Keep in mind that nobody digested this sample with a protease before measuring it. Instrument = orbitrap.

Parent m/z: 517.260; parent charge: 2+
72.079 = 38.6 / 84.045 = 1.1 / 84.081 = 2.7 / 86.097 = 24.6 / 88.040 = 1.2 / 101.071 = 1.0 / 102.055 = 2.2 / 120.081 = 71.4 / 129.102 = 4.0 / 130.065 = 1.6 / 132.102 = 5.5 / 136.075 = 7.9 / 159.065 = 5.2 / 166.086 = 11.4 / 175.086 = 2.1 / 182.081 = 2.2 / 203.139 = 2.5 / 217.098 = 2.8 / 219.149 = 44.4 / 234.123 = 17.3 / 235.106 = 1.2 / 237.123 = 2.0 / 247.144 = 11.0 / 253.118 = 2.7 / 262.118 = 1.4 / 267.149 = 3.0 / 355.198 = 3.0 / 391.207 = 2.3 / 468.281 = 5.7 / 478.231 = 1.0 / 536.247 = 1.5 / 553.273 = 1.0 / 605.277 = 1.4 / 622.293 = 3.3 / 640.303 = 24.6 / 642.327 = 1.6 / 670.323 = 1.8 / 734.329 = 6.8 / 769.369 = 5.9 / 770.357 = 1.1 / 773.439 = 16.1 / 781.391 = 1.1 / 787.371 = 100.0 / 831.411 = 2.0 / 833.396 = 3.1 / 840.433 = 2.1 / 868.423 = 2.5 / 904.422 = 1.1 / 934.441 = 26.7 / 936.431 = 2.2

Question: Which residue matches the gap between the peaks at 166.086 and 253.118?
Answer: Observed difference: 87.032. Matching residue: serine (S). Residue mass: 87.032.

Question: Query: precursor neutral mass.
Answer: Using (m/z − 1.00728) × 2, the mass is 1032.505 Da.

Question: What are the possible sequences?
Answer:
1. VFFSRGSSF - secure, 99%

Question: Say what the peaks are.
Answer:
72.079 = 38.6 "V immonium" / 84.045 = 1.1 "?" / 84.081 = 2.7 "?" / 86.097 = 24.6 "?" / 88.040 = 1.2 "?" / 101.071 = 1.0 "?" / 102.055 = 2.2 "?" / 120.081 = 71.4 "F immonium" / 129.102 = 4.0 "?" / 130.065 = 1.6 "?" / 132.102 = 5.5 "?" / 136.075 = 7.9 "?" / 159.065 = 5.2 "?" / 166.086 = 11.4 "y1" / 175.086 = 2.1 "?" / 182.081 = 2.2 "?" / 203.139 = 2.5 "?" / 217.098 = 2.8 "?" / 219.149 = 44.4 "a2" / 234.123 = 17.3 "?" / 235.106 = 1.2 "y2-H2O" / 237.123 = 2.0 "?" / 247.144 = 11.0 "b2" / 253.118 = 2.7 "y2" / 262.118 = 1.4 "?" / 267.149 = 3.0 "?" / 355.198 = 3.0 "?" / 391.207 = 2.3 "b7^2" / 468.281 = 5.7 "?" / 478.231 = 1.0 "?" / 536.247 = 1.5 "y5-NH3" / 553.273 = 1.0 "y5" / 605.277 = 1.4 "?" / 622.293 = 3.3 "y6-H2O" / 640.303 = 24.6 "y6" / 642.327 = 1.6 "?" / 670.323 = 1.8 "?" / 734.329 = 6.8 "?" / 769.369 = 5.9 "y7-H2O" / 770.357 = 1.1 "?" / 773.439 = 16.1 "?" / 781.391 = 1.1 "b7" / 787.371 = 100.0 "y7" / 831.411 = 2.0 "?" / 833.396 = 3.1 "?" / 840.433 = 2.1 "a8" / 868.423 = 2.5 "b8" / 904.422 = 1.1 "?" / 934.441 = 26.7 "y8" / 936.431 = 2.2 "?"